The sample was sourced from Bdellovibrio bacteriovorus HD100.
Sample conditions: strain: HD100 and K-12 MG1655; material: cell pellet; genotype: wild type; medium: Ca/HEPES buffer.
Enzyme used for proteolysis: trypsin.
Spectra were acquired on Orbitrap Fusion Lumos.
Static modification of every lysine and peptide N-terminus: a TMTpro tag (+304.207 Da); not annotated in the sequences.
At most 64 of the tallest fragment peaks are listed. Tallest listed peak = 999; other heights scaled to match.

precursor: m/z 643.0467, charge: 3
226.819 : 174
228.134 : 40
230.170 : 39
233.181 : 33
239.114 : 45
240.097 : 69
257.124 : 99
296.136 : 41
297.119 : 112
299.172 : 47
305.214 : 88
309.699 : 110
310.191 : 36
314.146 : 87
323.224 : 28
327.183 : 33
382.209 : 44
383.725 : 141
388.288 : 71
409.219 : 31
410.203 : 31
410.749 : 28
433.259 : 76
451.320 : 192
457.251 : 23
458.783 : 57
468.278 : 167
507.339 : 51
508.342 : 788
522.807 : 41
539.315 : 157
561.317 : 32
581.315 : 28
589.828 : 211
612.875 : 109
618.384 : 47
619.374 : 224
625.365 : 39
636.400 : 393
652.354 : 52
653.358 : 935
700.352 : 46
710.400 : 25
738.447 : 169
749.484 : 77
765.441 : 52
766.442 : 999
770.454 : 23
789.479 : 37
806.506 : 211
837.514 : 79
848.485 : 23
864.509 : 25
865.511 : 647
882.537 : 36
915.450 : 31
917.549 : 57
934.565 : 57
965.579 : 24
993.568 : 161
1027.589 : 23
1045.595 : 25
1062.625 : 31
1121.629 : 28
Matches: {"YANLVQQGLQGK": 0.99}
Modified residues: only the fixed ones; Molecular formula: C74[13C]14H145N19[15N]4O24; Calculated mass: 1926.1184 Da; Cleavages seen: 11 of 11; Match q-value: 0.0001; Protein match: Uncharacterized protein (Bd2072, Q6MLE0); Protein's organism: Bdellovibrio bacteriovorus
Annotation: internal NL (228.134); internal QQ (257.124); internal ANL (299.172); intact tag (305.214); y3-NH3++ (310.191); internal QQG (314.146); y1 (451.320); b1 (468.278); y2 (508.342); b2 (539.315); y3-NH3 (619.374); a3 (625.365); y3 (636.400); b3 (653.358); a4 (738.447); y4 (749.484); b4 (766.442); y5-NH3 (789.479); y5 (806.506); a5 (837.514); b5-NH3 (848.485); b5 (865.511); y6 (934.565); a6 (965.579); b6 (993.568); y7-NH3 (1045.595); y7 (1062.625); b7 (1121.629)